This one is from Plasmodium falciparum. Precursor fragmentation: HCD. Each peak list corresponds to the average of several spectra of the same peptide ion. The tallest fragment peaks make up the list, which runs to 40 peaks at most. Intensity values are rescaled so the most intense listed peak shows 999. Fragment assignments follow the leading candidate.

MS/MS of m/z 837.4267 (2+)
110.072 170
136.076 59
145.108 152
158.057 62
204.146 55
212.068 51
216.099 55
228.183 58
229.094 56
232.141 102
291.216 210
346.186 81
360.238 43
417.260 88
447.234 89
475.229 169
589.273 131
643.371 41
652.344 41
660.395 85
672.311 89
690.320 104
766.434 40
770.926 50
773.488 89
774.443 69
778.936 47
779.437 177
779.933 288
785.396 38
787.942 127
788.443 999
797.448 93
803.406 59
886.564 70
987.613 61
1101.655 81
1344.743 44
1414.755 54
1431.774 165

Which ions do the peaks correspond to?
y1 = 291.216, b1 = 232.141, b2 = 346.186, b3 = 475.229, b4 = 589.273, b5 = 690.320, b6 = 803.406, y2-H3PO4 = 360.238, y3-H3PO4 = 417.260, y5-H3PO4 = 660.395, y7-H3PO4 = 886.564, y8-H3PO4 = 987.613, y9-H3PO4 = 1101.655, y11-H3PO4 = 1344.743, b5-H2O = 672.311, b6-H2O = 785.396, a1 = 204.146, a3 = 447.234, p-H3PO4 2+ = 788.443, internal NT = 216.099, cleaved tag = 145.108

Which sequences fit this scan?
[+144.1021]-SNENTIISRGS[+79.9663]K[+144.1021] (probable) / [+144.1021]-SNENTIIS[+79.9663]RGSK[+144.1021] (unlikely)
The fragments leave the site open.

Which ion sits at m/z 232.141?
The ion observed at m/z 232.141 is b1. It represents the first residue (S), charge 1+.

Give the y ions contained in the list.
y1.